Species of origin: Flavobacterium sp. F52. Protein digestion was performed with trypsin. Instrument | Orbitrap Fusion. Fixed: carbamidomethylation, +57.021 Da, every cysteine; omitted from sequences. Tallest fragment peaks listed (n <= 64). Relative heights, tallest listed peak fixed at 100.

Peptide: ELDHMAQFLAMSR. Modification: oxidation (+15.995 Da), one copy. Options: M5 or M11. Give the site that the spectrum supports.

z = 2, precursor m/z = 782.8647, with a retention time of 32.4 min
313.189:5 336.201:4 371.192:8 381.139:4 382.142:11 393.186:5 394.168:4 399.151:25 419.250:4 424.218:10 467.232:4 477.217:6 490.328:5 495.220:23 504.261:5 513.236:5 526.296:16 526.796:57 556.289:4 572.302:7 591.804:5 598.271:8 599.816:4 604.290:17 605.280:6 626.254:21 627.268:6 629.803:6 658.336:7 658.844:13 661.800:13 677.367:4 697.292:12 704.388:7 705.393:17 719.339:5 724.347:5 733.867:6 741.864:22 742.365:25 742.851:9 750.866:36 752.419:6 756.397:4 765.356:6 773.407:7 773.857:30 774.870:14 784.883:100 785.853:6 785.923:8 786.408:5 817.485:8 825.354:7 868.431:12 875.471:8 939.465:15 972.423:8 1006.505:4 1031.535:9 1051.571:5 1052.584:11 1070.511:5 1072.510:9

M11 carries the modification: ELDHMAQFLAM(+15.99)SR. M11, not M5, is consistent with b5+ at 626.254, y7+ at 868.431 and y8+ at 939.465.

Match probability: 0.99
Fragment ions: 868.431 y7+, 939.465 y8+, 1070.511 y9+, 604.290 y10++, 661.800 y11++, 495.220 b4+, 626.254 b5+, 697.292 b6+, 825.354 b7+, 972.423 b8+, 875.471 y8-CH4SO+, 1006.505 y9-CH4SO+, 629.803 y11-CH4SO++, 750.866 parent-CH4SO++, 773.857 parent-H2O++